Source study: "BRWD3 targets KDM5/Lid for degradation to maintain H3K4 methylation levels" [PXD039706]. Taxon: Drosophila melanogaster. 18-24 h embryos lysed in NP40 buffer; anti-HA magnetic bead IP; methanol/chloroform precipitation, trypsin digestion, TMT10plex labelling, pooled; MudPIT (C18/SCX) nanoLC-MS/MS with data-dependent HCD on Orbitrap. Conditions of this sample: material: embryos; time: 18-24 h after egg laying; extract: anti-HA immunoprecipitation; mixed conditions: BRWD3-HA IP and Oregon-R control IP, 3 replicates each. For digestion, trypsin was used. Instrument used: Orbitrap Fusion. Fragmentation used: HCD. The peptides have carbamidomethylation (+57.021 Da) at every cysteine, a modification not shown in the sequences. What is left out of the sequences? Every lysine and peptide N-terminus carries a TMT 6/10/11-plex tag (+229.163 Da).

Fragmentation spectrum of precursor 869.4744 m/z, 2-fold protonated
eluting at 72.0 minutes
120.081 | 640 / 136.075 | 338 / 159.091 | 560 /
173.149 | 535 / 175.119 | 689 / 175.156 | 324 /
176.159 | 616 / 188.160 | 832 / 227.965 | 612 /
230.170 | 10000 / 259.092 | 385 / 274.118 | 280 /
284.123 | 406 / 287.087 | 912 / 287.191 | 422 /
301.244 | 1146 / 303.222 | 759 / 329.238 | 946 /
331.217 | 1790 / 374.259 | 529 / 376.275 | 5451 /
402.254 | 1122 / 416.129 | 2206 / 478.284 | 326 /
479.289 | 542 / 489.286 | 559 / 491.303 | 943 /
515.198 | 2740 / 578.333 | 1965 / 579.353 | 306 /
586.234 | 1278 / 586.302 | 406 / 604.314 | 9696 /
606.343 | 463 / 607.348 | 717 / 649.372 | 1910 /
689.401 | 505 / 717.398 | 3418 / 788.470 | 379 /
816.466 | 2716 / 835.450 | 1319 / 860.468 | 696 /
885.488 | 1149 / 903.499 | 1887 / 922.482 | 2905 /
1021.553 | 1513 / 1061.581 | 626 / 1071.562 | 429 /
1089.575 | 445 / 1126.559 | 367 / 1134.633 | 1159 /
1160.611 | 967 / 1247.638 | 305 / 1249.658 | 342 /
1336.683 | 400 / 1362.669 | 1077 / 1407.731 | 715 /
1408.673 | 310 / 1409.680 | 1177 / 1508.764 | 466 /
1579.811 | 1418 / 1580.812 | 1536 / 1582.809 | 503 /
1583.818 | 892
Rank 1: TASDIVSWASDK
ID confidence: 99%
Next best: none
Modified residues: only the fixed ones
Precursor mass error: -0.5 ppm
Backbone bonds with an ion: 11 of 11
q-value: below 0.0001
Source protein: Protein disulfide-isomerase A6 homolog (CaBP1, Q9V438)
Location: 253-264
Neutral mass: 1736.934 Da
Order taken from the database: none
Fragment assignments: W immonium 159.091; whole tag 230.170; SW internal 274.118; a(1)+ 303.222; b(1)+ 331.217; a(2)+ 374.259; y(1)+ 376.275; b(2)+ 402.254; b(3)+ 489.286; y(2)+ 491.303; y(3)+ 578.333; b(4)-H2O+ 586.302; b(4)+ 604.314; y(4)+ 649.372; a(5)+ 689.401; b(5)+ 717.398; a(6)+ 788.470; b(6)+ 816.466; y(5)+ 835.450; parent-H2O++ 860.468; b(7)-H2O+ 885.488; b(7)+ 903.499; y(6)+ 922.482; y(7)+ 1021.553; a(8)+ 1061.581; b(8)-H2O+ 1071.562; b(8)+ 1089.575; y(8)+ 1134.633; b(9)+ 1160.611; b(10)+ 1247.638; y(9)+ 1249.658; y(10)+ 1336.683; b(11)+ 1362.669; y(11)+ 1407.731